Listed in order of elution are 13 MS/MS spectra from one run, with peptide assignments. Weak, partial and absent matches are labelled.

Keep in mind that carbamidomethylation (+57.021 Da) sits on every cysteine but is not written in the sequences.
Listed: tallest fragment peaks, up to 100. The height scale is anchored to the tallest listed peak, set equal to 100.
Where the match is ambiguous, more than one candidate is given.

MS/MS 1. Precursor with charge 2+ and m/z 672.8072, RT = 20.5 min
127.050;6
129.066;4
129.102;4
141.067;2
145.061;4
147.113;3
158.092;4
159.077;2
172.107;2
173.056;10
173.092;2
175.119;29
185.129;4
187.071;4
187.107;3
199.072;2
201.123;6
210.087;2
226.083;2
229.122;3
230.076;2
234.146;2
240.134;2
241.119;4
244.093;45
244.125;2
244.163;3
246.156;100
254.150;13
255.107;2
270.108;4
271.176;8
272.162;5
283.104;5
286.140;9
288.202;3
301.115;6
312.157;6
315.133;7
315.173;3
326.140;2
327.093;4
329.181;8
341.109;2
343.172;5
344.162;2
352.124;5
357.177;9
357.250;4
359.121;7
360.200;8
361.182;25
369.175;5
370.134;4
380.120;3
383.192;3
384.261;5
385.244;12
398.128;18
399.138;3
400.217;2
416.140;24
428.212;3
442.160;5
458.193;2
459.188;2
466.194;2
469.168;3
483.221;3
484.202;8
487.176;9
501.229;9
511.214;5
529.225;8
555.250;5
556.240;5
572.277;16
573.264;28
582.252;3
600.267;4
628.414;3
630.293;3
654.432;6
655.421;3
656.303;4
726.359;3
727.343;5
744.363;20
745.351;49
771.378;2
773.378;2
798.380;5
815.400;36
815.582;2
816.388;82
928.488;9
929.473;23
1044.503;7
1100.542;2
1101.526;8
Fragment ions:
175.119 y1
246.156 y2
361.182 y3
573.264 y5
745.351 y7
816.388 y8
929.473 y9
1044.503 y10
1101.526 y11
173.056 b2
244.093 b3
301.115 b4
416.140 b5
529.225 b6
600.267 b7
158.092 y1-NH3
343.172 y3-H2O
344.162 y3-NH3
458.193 y4-H2O
459.188 y4-NH3
555.250 y5-H2O
556.240 y5-NH3
656.303 y6-H2O
727.343 y7-H2O
798.380 y8-H2O
226.083 b3-H2O
283.104 b4-H2O
398.128 b5-H2O
511.214 b6-H2O
582.252 b7-H2O
145.061 a2
501.229 a6
129.066 AG internal
159.077 DA-CO internal
173.092 AT internal
185.129 IA internal
187.071 DA internal
286.140 GDI internal
357.177 AGDI internal
359.121 DAGD internal
Peptide call: GDAGDIAATPDN(deam)AR, confident, 99%
Chemical formula: C53H85N17O24; Cleavages seen: 10 of 13

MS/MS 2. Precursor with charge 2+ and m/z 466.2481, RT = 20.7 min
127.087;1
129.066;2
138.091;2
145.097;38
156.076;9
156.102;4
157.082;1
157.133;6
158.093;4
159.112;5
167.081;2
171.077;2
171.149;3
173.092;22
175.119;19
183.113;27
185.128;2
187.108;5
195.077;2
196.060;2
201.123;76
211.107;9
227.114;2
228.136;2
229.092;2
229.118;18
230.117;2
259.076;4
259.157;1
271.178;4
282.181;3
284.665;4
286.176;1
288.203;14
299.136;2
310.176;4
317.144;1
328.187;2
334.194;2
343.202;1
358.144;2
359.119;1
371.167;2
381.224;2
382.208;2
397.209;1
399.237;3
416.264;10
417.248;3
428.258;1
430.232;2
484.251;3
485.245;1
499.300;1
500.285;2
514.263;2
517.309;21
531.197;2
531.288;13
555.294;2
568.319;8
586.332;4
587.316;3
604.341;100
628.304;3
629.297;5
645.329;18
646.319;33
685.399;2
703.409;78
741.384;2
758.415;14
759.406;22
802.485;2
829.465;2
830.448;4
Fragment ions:
175.119 y1
288.203 y2
417.248 y3
531.288 y4
646.319 y5
759.406 y6
173.092 b2
286.176 b3
158.093 y1-NH3
271.178 y2-NH3
399.237 y3-H2O
514.263 y4-NH3
628.304 y5-H2O
629.297 y5-NH3
741.384 y6-H2O
145.097 a2
359.119 N(deam)NE internal
Peptide call: TAIN(deam)NELR, fairly confident, 90%; alternatively TAINNELR isolated at M+1, doubtful, 5%
Chemical formula: C38H66N12O15; Cleavages seen: 6 of 7

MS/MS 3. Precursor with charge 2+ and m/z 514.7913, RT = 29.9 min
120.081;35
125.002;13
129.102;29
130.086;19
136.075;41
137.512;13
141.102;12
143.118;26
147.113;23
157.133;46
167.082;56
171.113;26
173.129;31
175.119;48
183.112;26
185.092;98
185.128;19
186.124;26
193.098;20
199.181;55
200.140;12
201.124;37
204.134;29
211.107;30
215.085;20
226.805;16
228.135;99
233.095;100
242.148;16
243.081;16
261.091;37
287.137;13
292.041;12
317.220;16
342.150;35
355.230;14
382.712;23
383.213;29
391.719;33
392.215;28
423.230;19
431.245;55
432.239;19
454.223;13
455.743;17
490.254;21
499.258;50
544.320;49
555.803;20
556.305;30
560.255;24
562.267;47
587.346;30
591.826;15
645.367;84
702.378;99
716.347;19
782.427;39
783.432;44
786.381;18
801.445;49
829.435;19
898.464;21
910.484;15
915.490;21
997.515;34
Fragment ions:
147.113 y1
204.134 y2
317.220 y3
587.346 y6
702.378 y7
801.445 y8
915.490 y9
228.135 b2
499.258 b5
129.102 y1-H2O
130.086 y1-NH3
186.124 y2-H2O
898.464 y9-NH3
211.107 b2-NH3
200.140 a2
Peptide call: INVN(deam)GVNLGK, fairly confident, 90%; alternatively INVNGVN(deam)LGK, doubtful, 5%
Chemical formula: C44H77N13O15; Cleavages seen: 8 of 9

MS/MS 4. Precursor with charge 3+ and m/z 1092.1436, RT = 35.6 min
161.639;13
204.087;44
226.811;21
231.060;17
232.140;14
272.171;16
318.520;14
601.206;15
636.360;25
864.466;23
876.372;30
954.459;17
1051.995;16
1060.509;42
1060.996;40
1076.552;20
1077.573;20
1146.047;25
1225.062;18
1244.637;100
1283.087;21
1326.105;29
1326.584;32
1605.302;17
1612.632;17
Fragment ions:
272.171 y2
636.360 y5
864.466 y7
1076.552 y9
1244.637 y11
954.459 y17(2+)
1060.509 y19(2+)
1146.047 y21(2+)
1225.062 y23(2+)
1326.105 y25(2+)
231.060 b2
1051.995 y19-NH3(2+)
601.206 PDTGDD internal
Peptide call: DDTQYSDGTGNPDTGDDFKPAPDIDHLNPR isolated at M+1, leaning, 80%; alternatively DDTQ(deam)YSDGTGNPDTGDDFKPAPDIDHLNPR, doubtful, 5%

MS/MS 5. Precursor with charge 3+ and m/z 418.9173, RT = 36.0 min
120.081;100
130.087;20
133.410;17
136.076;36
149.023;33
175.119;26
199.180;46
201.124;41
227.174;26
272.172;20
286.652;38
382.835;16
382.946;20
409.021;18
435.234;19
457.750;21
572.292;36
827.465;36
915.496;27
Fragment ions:
175.119 y1
272.172 y2
435.234 y3
572.292 y4
286.652 y4(2+)
827.465 y7
457.750 y8(2+)
227.174 b2
199.180 a2
201.124 IS internal
136.076 imm(Y)
Peptide call: LLISAAIHYPR isolated at M+1, confident, 99%
Chemical formula: C59H96N16O14; Cleavages seen: 7 of 10

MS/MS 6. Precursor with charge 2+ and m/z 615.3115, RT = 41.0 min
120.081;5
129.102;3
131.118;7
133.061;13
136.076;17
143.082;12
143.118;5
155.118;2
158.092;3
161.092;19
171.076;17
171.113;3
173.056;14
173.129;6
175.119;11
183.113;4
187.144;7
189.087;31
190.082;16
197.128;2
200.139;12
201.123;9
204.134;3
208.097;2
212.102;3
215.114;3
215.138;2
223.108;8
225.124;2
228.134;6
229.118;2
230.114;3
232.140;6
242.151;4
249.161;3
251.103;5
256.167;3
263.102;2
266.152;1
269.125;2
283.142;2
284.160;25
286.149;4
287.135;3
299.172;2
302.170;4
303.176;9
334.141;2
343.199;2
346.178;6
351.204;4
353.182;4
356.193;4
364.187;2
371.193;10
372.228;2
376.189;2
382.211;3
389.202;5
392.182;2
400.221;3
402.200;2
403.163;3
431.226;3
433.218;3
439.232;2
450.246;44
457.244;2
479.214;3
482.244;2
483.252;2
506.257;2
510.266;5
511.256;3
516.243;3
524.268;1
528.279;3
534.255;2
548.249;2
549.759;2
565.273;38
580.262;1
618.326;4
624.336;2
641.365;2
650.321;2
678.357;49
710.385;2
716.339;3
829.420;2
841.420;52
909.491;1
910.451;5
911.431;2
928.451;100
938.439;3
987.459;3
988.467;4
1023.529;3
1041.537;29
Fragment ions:
204.134 y2
351.204 y3
482.244 y4
716.339 y6
987.459 y9
242.151 b2
299.172 b3
129.102 y1-H2O
549.759 y10-NH3(2+)
225.124 b2-NH3
120.081 imm(F)
988.467 y9 M+1
Peptide call: LQGDVSFMFGK isolated at M+1, doubtful, 35%

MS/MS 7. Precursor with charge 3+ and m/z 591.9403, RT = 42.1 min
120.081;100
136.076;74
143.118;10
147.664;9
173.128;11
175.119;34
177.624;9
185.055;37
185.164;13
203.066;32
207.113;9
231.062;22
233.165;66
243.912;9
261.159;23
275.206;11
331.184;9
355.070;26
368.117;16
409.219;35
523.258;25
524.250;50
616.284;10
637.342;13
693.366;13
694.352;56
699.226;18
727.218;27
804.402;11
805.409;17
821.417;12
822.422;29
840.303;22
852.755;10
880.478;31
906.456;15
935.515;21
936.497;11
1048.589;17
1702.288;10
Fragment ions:
175.119 y1
409.219 y3
523.258 y4
693.366 y6
821.417 y7
231.062 b2
727.218 b6
840.303 b7
804.402 y7-NH3
203.066 a2
699.226 a6
368.117 DDH internal
120.081 imm(F)
Peptide call: DDEDDHLLQGINSFR, confident, 99%
Chemical formula: C74H112N22O29; Cleavages seen: 8 of 14

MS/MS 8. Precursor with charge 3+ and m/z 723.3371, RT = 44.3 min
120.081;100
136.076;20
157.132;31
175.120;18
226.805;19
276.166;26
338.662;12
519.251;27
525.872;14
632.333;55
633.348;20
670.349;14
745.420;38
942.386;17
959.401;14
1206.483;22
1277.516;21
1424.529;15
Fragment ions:
175.120 y1
276.166 y2
519.251 y4
632.333 y5
745.420 y6
959.401 b8
157.132 a2
120.081 imm(F)
136.076 imm(Y)
Peptide call: AIYEHTEDMDAFILNETR, fairly confident, 90%
Chemical formula: C94H142N24O33S; Cleavages seen: 6 of 17

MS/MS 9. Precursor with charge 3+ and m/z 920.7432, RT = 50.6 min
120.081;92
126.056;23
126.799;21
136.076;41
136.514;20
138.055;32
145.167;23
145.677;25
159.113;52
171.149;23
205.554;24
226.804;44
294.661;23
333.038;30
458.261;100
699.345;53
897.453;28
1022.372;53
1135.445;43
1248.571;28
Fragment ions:
458.261 y4
1248.571 y12
1022.372 b8
1135.445 b9
120.081 imm(F)
136.076 imm(Y)
Peptide call: SWHDDSMYIFSAASGVTETTDPDVK isolated at M+1, tentative, 60%

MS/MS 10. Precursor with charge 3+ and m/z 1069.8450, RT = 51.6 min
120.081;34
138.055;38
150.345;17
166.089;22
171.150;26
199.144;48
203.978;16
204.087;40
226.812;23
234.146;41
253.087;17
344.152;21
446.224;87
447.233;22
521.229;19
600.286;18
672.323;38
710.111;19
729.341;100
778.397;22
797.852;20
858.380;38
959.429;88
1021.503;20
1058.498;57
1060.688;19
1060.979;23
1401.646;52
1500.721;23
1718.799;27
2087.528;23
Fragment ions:
234.146 y2
446.224 y4
672.323 y6
729.341 y7
858.380 y8
959.429 y9
1058.498 y10
1401.646 y13
1500.721 y14
1718.799 y16
199.144 b2
171.150 a2
120.081 imm(F)
Peptide call: VVEPTANSATSFGQVSMVDDLVTEGPEPDSK isolated at M+1, fairly confident, 85%
Chemical formula: C136H216N34O53S; Cleavages seen: 11 of 30

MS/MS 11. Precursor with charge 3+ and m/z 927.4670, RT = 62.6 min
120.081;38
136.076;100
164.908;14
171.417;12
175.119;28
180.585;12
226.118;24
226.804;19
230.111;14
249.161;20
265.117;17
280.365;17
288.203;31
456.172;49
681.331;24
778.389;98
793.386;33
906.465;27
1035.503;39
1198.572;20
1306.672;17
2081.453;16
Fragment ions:
175.119 y1
288.203 y2
793.386 y6
906.465 y7
1035.503 y8
1198.572 y9
1306.672 b13
778.389 y12-H2O(2+)
120.081 imm(F)
136.076 imm(Y)
Peptide call: SGTPLHPELTSSVYLYELFNEDLR, fairly confident, 90%
Chemical formula: C126H190N30O41; Cleavages seen: 7 of 23

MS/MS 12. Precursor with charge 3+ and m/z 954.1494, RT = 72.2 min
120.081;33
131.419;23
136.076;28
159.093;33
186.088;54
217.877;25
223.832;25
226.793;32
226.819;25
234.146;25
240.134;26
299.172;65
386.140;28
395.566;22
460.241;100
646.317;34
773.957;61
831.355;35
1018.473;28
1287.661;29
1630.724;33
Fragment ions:
234.146 y2
460.241 y4
646.317 y5
1287.661 y12
186.088 b2
299.172 b3
120.081 imm(F)
159.093 imm(W)
Peptide call: ANLFPESDSVSEVVVGVLDTGVWPESK, fairly confident, 90%
Chemical formula: C128H198N30O44; Cleavages seen: 6 of 26

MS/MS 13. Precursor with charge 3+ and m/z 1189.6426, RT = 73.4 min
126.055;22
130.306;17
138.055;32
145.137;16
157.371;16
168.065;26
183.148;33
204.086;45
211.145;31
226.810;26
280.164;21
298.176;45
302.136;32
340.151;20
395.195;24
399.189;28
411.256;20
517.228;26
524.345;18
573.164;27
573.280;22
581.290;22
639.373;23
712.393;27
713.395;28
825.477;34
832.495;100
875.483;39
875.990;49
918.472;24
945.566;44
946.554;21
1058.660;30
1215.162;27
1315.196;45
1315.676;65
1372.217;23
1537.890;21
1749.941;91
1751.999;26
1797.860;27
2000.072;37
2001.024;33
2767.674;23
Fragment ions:
832.495 y7
945.566 y8
1058.660 y9
1537.890 y13
1749.941 y15
875.483 y15(2+)
2000.072 y17
1315.196 y23(2+)
302.136 b3
399.189 b4
712.393 b7
825.477 b8
581.290 b6-H2O
298.176 PIS internal
524.345 PISLL internal
875.990 y15(2+) M+1
Peptide call: SVDPISLLLSNSIDISYPDVENHILPSQLFLK, fairly confident, 90%
Chemical formula: C163H260N38O51; Cleavages seen: 11 of 31

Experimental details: The sample originates from Olea europaea subsp. europaea. Recorded for this sample: strain: cultivar Galega vulgar, embryogenic line; material: conditioned culture medium (secretome). The protein sample was treated with trypsin for digestion. Instrument of acquisition: Orbitrap Exploris 240.